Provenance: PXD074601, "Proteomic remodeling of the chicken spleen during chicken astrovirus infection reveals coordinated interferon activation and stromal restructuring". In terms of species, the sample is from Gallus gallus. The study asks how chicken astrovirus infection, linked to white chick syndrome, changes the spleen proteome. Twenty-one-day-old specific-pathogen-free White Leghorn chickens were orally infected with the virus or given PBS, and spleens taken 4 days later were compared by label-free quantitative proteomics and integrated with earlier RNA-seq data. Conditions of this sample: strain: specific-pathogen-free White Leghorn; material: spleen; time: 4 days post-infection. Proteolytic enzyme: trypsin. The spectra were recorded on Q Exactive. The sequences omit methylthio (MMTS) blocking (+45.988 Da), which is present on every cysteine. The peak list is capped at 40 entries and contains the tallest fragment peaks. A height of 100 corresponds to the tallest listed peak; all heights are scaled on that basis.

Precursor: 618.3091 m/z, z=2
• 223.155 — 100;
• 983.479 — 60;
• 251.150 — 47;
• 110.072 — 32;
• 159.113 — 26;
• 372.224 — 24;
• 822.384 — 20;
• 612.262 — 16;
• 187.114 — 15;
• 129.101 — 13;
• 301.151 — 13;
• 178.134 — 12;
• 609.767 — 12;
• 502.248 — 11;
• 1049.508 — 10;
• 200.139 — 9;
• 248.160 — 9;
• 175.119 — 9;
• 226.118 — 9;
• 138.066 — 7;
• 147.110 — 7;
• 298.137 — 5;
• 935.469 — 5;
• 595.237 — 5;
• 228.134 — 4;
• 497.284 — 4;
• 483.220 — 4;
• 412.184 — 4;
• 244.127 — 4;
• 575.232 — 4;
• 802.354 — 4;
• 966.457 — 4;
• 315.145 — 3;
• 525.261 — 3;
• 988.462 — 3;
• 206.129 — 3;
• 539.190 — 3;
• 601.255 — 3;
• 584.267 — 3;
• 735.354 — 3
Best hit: SVNISEDKDTK (99%)
PTMs: none | Formula: C50H86N14O22 | Matched intensity: 19% | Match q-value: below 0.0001 | Protein: Trafficking protein particle complex subunit 8 (TRAPPC8, A0A8V0XGW0) | Residues: 1161-1171 | Species: Gallus gallus | Observed mass: 1234.604 Da | Residues whose order the peaks leave open: S1-V2, E6-D9
Fragment ions: 159.113: a2; 822.384: y7; 301.151: b3; 1049.508: y9; 248.160: y2; 147.110: y1; 935.469: y8; 525.261: y9++; 988.462: b9; 735.354: y6